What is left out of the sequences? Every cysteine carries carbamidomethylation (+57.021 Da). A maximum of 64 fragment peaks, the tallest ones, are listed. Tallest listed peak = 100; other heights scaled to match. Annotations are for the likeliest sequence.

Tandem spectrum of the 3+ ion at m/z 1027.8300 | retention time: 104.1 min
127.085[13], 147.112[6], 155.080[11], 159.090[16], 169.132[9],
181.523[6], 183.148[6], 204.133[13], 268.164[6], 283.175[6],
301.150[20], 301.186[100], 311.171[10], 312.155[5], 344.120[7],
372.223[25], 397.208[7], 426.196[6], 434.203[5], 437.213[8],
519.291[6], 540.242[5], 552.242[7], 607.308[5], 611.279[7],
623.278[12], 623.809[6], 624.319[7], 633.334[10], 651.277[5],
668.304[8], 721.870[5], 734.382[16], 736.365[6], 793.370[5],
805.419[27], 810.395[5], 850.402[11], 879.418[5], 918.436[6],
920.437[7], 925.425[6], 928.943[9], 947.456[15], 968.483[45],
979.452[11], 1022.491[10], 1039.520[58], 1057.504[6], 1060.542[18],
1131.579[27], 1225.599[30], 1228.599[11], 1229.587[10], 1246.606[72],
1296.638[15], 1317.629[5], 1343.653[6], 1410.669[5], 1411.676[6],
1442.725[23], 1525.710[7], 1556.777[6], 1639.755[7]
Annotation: {"y1": 147.112, "y2": 204.133, "y3": 301.186, "y4": 372.223, "y5": 519.291, "y6": 633.334, "y7": 734.382, "y8": 805.419, "y9": 968.483, "y10": 1039.520, "y11": 1225.599, "y12": 1296.638, "y13": 1411.676, "y14": 1525.710, "y15": 1639.755, "y17^2": 918.436, "y23^2": 1229.587, "b2": 155.080, "b3": 268.164, "b4": 397.208, "b8": 810.395, "b9": 947.456, "b10": 1060.542, "b11": 1131.579, "b12": 1246.606, "b12^2": 623.809, "b13": 1343.653, "b14": 1442.725, "b14^2": 721.870, "b15": 1556.777, "b18^2": 928.943, "b20^2": 1057.504, "y3-H2O": 283.175, "y10-NH3": 1022.491, "b6-NH3": 607.308, "b8-NH3": 793.370, "b12-H2O": 1228.599, "b18-NH3^2": 920.437, "a2": 127.085, "int. PVN": 311.171, "int. DPV": 312.155, "int. NNN[Deamidated]": 344.120, "int. DPVN": 426.196, "int. ATNF": 434.203, "int. LADH": 437.213, "int. PVNNN[Deamidated]": 540.242, "int. PVNNN[Deamidated]A": 611.279, "immonium W": 159.090}
Putative peptide: GPIENLADHLADPVNNN[Deamidated]AWAYATNFAPGK
Est. probability: 50%
Next best: GPIENLADHLADPVNN[Deamidated]NAWAYATNFAPGK [45%]
Localization is not certain.
Observed mass: 3080.468 Da

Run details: The sample was prepared from Lathyrus oleraceus. Recorded for this sample: material: chloroplast membrane fraction; extract: sucrose gradient membrane fraction, in-gel tryptic digest. Proteolysis was carried out with trypsin. Spectra from Orbitrap Eclipse.